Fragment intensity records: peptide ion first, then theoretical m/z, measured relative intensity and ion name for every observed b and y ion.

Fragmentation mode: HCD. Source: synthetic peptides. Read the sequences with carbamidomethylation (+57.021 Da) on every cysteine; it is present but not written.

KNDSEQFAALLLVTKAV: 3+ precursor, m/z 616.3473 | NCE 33
118.086	1.00 <y1+>
189.123	0.45 <y2+>
317.218	0.56 <y3+>
351.656	0.15 <b6++>
358.172	0.08 <b3+>
418.266	0.71 <y4+>
425.190	0.35 <b7++>
460.709	0.47 <b8++>
496.228	0.57 <b9++>
517.334	0.90 <y5+>
552.770	0.57 <b10++>
574.247	0.12 <b5+>
609.312	0.30 <b11++>
630.419	0.91 <y6+>
702.305	0.66 <b6+>
743.503	0.38 <y7+>
765.912	0.09 <b14++>
849.374	0.38 <b7+>
865.478	0.18 <b16++>
920.411	0.31 <b8+>
991.448	0.94 <b9+>
1104.532	0.61 <b10+>
1217.616	0.23 <b11+>

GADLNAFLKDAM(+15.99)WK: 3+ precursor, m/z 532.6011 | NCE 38
129.066	1.00 <b2+>
147.113	0.27 <y1+>
244.093	0.41 <b3+>
276.136	0.03 <y4++>
333.192	0.32 <y2+>
357.177	0.01 <b4+>
397.697	0.09 <y6++>
454.239	0.07 <y7++>
480.228	0.14 <y3+>
527.773	0.17 <y8++>
551.265	0.26 <y4+>
563.292	0.19 <y9++>
620.313	0.21 <y10++>
666.292	0.40 <y5+>
676.855	0.10 <y11++>
734.369	0.11 <y12++>
794.387	0.39 <y6+>
907.471	0.30 <y7+>
1054.539	0.18 <y8+>
1125.576	0.08 <y9+>
1239.619	0.04 <y10+>

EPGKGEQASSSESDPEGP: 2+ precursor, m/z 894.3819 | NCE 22
116.071	0.08 <y1+>
173.092	0.25 <y2+>
227.103	0.11 <b2+>
284.124	0.13 <b3+>
399.187	1.00 <y4+>
514.214	0.11 <y5+>
598.283	0.04 <b6+>
601.246	0.09 <y6+>
695.292	0.04 <b14++>
730.289	0.06 <y7+>
781.334	0.07 <y16++>
797.379	0.04 <b8+>
808.340	0.20 <b16++>
817.321	0.09 <y8+>
836.850	0.26 <b17++>
904.353	0.10 <y9+>
991.385	0.11 <y10+>
1062.422	0.07 <y11+>
1187.517	0.04 <b12+>
1389.576	0.26 <b14+>

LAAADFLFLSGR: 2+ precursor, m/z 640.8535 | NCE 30
175.119	0.36 <y1+>
185.128	0.99 <b2+>
256.166	0.78 <b3+>
319.172	0.42 <y3+>
432.257	0.40 <y4+>
579.325	0.65 <y5+>
692.409	0.48 <y6+>
839.477	0.71 <y7+>
954.504	1.00 <y8+>
1025.542	0.44 <y9+>
1096.579	0.97 <y10+>
1167.616	0.34 <y11+>

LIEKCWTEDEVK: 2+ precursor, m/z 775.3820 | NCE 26
147.113	0.27 <y1+>
227.175	0.44 <b2+>
246.181	0.39 <y2+>
356.218	0.24 <b3+>
375.224	0.17 <y3+>
484.313	0.06 <b4+>
490.251	0.17 <y4+>
588.274	0.06 <b9++>
597.777	0.51 <y9++>
619.293	0.06 <y5+>
644.344	0.23 <b5+>
652.795	0.15 <b10++>
662.298	0.86 <y10++>
718.840	0.31 <y11++>
720.341	0.33 <y6+>
830.423	0.14 <b6+>
906.420	0.50 <y7+>
1060.513	0.06 <b8+>
1066.451	1.00 <y8+>
1175.540	0.15 <b9+>
1194.546	0.33 <y9+>
1304.583	0.25 <b10+>
1323.589	0.49 <y10+>
1403.651	0.17 <b11+>

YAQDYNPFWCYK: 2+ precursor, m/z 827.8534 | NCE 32
147.113	0.10 <y1+>
235.108	0.25 <b2+>
310.176	0.20 <y2+>
363.166	0.11 <b3+>
450.707	0.04 <y6++>
470.207	0.59 <y3+>
478.193	0.17 <b4+>
641.257	0.03 <b5+>
656.286	0.46 <y4+>
755.299	0.06 <b6+>
803.354	0.12 <y5+>
900.407	1.00 <y6+>
999.421	0.01 <b8+>
1014.450	0.23 <y7+>
1177.514	0.15 <y8+>
1292.541	0.16 <y9+>
1420.599	0.03 <y10+>
1491.636	0.02 <y11+>

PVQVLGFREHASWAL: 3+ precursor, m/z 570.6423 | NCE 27
132.102	0.69 <y1+>
197.128	0.39 <b2+>
203.139	0.63 <y2+>
325.187	0.26 <b3+>
389.218	0.08 <y3+>
424.255	0.13 <b4+>
449.269	0.01 <b8++>
476.250	0.04 <y4+>
513.790	0.02 <b9++>
537.340	0.07 <b5+>
582.320	0.23 <b10++>
587.294	0.03 <y10++>
617.838	0.32 <b11++>
643.836	0.06 <y11++>
661.354	1.00 <b12++>
684.346	0.02 <y6+>
693.370	0.16 <y12++>
754.394	0.24 <b13++>
757.399	0.49 <y13++>
789.912	0.41 <b14++>
806.933	0.17 <y14++>
897.531	0.02 <b8+>
1026.573	0.05 <b9+>
1173.580	0.04 <y10+>
1286.664	0.02 <y11+>

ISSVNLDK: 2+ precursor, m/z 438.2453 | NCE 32
147.113	0.06 <y1+>
201.123	0.17 <b2+>
262.140	0.18 <y2+>
288.155	0.01 <b3+>
294.671	0.01 <y5++>
338.187	0.01 <y6++>
375.224	0.16 <y3+>
381.703	0.01 <y7++>
489.267	0.28 <y4+>
501.267	0.07 <b5+>
588.335	0.10 <y5+>
675.367	0.50 <y6+>
762.399	1.00 <y7+>

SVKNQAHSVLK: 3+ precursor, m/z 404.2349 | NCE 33
147.113	1.00 <y1+>
187.108	0.40 <b2+>
260.197	0.39 <y2+>
383.204	0.39 <b7++>
426.720	0.30 <b8++>
446.297	0.27 <y4+>
448.751	0.14 <y8++>
512.799	0.40 <y9++>
583.356	0.19 <y5+>
628.341	0.14 <b6+>
654.393	0.19 <y6+>
765.400	0.18 <b7+>
896.495	0.35 <y8+>

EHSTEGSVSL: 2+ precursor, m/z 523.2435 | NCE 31
110.071	0.03 <H immonium>
132.102	0.41 <y1+>
219.134	1.00 <y2+>
267.109	0.20 <b2+>
318.202	0.02 <y3+>
354.141	0.09 <b3+>
364.646	0.03 <b7++>
455.188	0.04 <b4+>
457.696	0.03 <b9++>
584.231	0.12 <b5+>
641.253	0.13 <b6+>
728.285	0.42 <b7+>
827.353	0.20 <b8+>
914.385	0.10 <b9+>

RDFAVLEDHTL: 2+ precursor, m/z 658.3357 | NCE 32
132.102	0.01 <y1+>
233.150	0.10 <y2+>
272.135	0.05 <b2+>
351.700	0.01 <b6++>
370.208	0.07 <y3+>
416.222	0.01 <b7++>
419.204	0.01 <b3+>
485.235	0.04 <y4+>
490.241	0.04 <b4+>
542.265	0.45 <b9++>
589.309	0.20 <b5+>
592.788	0.46 <b10++>
614.278	0.02 <y5+>
702.393	0.14 <b6+>
727.362	0.04 <y6+>
826.430	0.01 <y7+>
831.436	0.22 <b7+>
946.463	1.00 <b8+>
1044.536	0.01 <y9+>
1083.522	0.08 <b9+>
1159.563	0.01 <y10+>